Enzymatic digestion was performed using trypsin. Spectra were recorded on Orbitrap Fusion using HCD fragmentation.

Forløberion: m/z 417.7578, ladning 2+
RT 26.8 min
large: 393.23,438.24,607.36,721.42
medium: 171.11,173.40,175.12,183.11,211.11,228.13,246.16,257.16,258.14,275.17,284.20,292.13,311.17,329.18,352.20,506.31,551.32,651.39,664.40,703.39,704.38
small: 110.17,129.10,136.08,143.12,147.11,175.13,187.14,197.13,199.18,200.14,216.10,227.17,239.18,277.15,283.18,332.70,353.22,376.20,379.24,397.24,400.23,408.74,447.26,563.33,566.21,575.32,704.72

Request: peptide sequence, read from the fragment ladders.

The 2+ precursor at m/z 417.7578 corresponds to a neutral mass of 833.501 Da.

y-ion ladder, read starting at the C-terminus, from H2O plus a proton (19.018):
y1 147.11: +128.09 = K
y2 275.17: +128.06 = Q
y3 438.24: +163.07 = Y
y4 551.32: +113.08 = L/I
y5 664.40: +113.08 = L/I
y6 721.42: +57.02 = G
Delta mass, final y ion to intact peptide (MH+): 113.09 = L/I

b series from the N-terminal end, starting value H+ (1.007):
b2 171.11: +170.10 = a gap (could be A + V, or G + L/I, in either order)
b3 284.20: +113.09 = L/I

Result: IGLLYQK, 833.501 Da (calculated). Caveat: nothing in these steps tells L from I.

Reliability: 99%
Fragment ions: y1-H2O (129.10), Y immonium (136.08), a2 (143.12), y1 (147.11), b2 (171.11), internal-LL-CO (199.18), internal-LL (227.17), y2-H2O (257.16), y2-NH3 (258.14), y2 (275.17), internal-LY (277.15), b3 (284.20), internal-YQ (292.13), y5²⁺ (332.70), y3 (438.24), y4 (551.32), y5 (664.40), y6 (721.42)
Probable co-eluting peptide: LNTLFAR, charge 2, m/z 417.75; its peaks: y1 (175.12), b2 (228.13), y2 (246.16), b3 (329.18), y3 (393.23), y4 (506.31), y5 (607.36)